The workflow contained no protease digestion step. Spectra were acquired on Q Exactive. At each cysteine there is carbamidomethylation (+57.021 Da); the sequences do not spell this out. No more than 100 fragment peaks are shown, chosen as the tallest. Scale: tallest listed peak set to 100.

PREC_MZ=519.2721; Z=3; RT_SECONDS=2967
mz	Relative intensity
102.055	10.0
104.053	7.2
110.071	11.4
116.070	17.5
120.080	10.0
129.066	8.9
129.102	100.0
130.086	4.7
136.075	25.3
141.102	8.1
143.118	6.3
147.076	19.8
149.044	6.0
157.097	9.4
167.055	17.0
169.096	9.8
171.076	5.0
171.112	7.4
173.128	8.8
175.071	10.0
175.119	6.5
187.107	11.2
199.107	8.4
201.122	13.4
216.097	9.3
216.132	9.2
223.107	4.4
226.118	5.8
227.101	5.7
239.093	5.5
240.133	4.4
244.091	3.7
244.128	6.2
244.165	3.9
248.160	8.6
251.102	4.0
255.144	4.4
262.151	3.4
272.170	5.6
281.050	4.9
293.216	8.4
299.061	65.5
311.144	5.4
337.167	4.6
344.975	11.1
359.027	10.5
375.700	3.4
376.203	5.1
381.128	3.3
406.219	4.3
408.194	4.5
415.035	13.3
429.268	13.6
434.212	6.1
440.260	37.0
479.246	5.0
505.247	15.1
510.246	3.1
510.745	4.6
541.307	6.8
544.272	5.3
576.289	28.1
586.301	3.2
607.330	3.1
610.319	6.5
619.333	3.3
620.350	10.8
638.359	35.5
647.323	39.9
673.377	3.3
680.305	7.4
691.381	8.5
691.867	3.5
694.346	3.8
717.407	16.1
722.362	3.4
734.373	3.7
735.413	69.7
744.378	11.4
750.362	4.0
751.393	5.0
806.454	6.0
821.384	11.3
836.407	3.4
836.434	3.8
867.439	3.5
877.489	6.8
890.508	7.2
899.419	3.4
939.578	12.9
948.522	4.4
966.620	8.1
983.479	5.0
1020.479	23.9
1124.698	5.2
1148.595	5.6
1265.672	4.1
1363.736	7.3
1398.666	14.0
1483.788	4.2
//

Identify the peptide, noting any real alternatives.
1. SSPAAGHAAAPPTPAPR (0.99)

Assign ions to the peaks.
y1 (175.12), y2 (272.17), y4 (440.26), y5 (541.31), y6 (638.36), y7 (735.41), y8 (806.45), y9 (877.49), y10 (948.52), y13 2+ (607.33), b2 (175.07), b10 (821.38), y2-NH3 (255.14), y5-H2O 2+ (262.15), y6-H2O (620.35), y7-H2O (717.41), a2 (147.08), a3 (244.13), int PAA (240.13), int PAAGH (434.21), int PAAGHA (505.25), immonium H (110.07)

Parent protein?
Programmed cell death 6-interacting protein (Pdcd6ip, Q9WU78), residues 729 to 745.

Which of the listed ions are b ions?
b2 and b10.